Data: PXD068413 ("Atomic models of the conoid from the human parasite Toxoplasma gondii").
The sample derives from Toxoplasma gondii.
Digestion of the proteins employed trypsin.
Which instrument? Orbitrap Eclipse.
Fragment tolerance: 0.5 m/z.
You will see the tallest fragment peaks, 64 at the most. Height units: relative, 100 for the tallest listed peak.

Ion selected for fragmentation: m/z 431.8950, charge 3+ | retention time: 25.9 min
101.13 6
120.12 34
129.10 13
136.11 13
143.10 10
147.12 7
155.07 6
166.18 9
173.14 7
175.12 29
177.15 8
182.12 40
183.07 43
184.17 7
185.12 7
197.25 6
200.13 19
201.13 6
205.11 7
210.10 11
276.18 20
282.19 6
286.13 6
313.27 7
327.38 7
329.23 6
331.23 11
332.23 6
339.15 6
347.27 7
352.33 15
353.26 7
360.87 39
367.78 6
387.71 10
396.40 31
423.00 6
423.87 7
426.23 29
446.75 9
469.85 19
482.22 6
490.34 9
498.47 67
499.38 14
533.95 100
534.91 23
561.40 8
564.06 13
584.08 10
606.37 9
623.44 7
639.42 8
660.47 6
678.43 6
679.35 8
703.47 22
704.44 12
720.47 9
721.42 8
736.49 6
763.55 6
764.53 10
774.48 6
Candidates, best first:
#1 QVAGFAPYERR [secure, 99%]
Formula: C58H88N18O16; Share of listed intensity explained: 50%; Backbone bonds with an ion: 8 of 10; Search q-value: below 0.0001; Protein: 60S ribosomal protein L36 (RPL36, A0A125YHS3); Protein positions: 43-53; Neutral mass: 1292.663 Da; Order not shown by the fragments: Q1-V2, Y8-E9
Matched peaks: 175.12: y1; 331.23: y2; 166.18: y2++; 623.44: y4; 720.47: y5; 360.87: y5++; 396.40: y6++; 469.85: y7++; 498.47: y8++; 533.95: y9++; 482.22: b9++; 606.37: y4-NH3; 210.10: b2-H2O; 282.19: b3-NH3; 339.15: b4-NH3; 101.13: a1; 200.13: a2; 426.23: precursor-H2O+++; 120.12: imm(F); 136.11: imm(Y)